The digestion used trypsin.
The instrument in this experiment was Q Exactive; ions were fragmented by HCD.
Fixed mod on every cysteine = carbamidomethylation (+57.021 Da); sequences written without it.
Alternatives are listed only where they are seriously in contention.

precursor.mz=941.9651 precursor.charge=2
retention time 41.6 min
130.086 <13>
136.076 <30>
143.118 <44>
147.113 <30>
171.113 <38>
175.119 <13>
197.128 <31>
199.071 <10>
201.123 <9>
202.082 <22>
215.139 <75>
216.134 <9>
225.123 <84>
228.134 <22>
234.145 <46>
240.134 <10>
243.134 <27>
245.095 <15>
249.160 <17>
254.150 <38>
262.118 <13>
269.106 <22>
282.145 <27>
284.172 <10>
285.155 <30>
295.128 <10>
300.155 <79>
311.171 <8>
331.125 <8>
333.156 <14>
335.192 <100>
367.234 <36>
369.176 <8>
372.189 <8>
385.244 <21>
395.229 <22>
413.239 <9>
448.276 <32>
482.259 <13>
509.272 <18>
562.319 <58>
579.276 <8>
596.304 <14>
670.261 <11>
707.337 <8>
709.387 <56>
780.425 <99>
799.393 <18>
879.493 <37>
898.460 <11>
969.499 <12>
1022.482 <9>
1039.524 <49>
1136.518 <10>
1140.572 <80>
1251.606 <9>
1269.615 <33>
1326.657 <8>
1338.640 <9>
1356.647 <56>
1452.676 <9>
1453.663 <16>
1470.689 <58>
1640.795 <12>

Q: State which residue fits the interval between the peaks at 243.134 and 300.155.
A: The distance between the peaks is 57.021, which fits the residue mass of glycine (G), 57.021.

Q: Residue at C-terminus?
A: It is lysine (K).

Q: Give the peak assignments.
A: 130.09 -> y1-NH3, 143.12 -> internal LG-CO, 147.11 -> y1, 171.11 -> internal LG, 202.08 -> internal NS, 215.14 -> a2, 216.13 -> y2-H2O, 225.12 -> b2-H2O, 228.13 -> internal LN, 234.15 -> y2, 243.13 -> b2, 262.12 -> internal FN, 282.15 -> b3-H2O, 285.16 -> internal GLN, 300.16 -> b3, 331.13 -> internal NSE, 333.16 -> internal AFN, 335.19 -> y3, 372.19 -> internal GLNS, 385.24 -> a4, 395.23 -> b4-H2O, 413.24 -> b4, 448.28 -> y4, 509.27 -> b5-H2O, 562.32 -> y5, 596.30 -> b6-H2O, 709.39 -> y6, 780.43 -> y7, 879.49 -> y8, 1039.52 -> y9, 1140.57 -> y10, 1251.61 -> y11-H2O, 1269.62 -> y11, 1338.64 -> y12-H2O, 1356.65 -> y12, 1452.68 -> y13-H2O, 1453.66 -> y13-NH3, 1470.69 -> y13, 1640.80 -> y15

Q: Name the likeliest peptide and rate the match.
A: ELGLNSETCVAFNITSK
ID confidence: 99%